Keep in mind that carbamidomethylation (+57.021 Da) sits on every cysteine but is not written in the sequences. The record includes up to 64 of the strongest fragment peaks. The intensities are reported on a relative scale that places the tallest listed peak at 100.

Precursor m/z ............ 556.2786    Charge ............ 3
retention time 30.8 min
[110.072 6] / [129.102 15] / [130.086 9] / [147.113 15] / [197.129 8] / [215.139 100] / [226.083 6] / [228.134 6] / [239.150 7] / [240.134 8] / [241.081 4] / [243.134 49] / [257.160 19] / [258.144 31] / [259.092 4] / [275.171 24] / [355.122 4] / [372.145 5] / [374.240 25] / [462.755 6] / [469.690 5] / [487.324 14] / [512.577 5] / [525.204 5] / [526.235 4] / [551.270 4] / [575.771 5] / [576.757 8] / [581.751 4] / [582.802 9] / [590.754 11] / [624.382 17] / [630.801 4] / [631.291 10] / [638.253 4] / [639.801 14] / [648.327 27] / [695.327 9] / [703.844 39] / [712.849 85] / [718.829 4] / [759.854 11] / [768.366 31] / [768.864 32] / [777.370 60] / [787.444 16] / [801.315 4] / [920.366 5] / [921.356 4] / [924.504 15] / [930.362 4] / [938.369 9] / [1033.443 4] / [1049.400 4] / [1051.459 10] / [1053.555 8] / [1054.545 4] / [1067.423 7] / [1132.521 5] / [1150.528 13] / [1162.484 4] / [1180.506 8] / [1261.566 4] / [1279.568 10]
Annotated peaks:
y(1) +K: 147.113
y(2) +Q: 275.171
y(3) +V: 374.240
y(4) +I: 487.324
y(5) +H: 624.382
y(6) +Y: 787.444
y(7) +H: 924.504
y(7)++: 462.755
y(8) +E: 1053.555
y(10)++ +NQ: 648.327
y(11)++ +E: 712.849
y(12)++ +E: 777.370
b(2) +LE: 243.134
b(9): 1180.506
b(9)++: 590.754
y(1)-H2O: 129.102
y(1)-NH3: 130.086
y(2)-H2O: 257.160
y(2)-NH3: 258.144
y(11)-H2O++: 703.844
y(12)-H2O++: 768.366
y(12)-NH3++: 768.864
b(9)-H2O: 1162.484
b(9)-H2O++: 581.751
a(2): 215.139
int VQ: 228.134
int EE-H2O: 241.081
int EE: 259.092
int HYHI: 551.270
imm H: 110.072
Ranking: {"LEENQEHYHIVQK": 0.99}
Mods: none
Calculated monoisotopic mass: 1665.8111 Da
Organism: Homo sapiens
Neutral mass: 1665.814 Da
Residues whose order the peaks leave open: N4-Q5

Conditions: The biological source of the sample is Homo sapiens. Peptide fragmentation: HCD.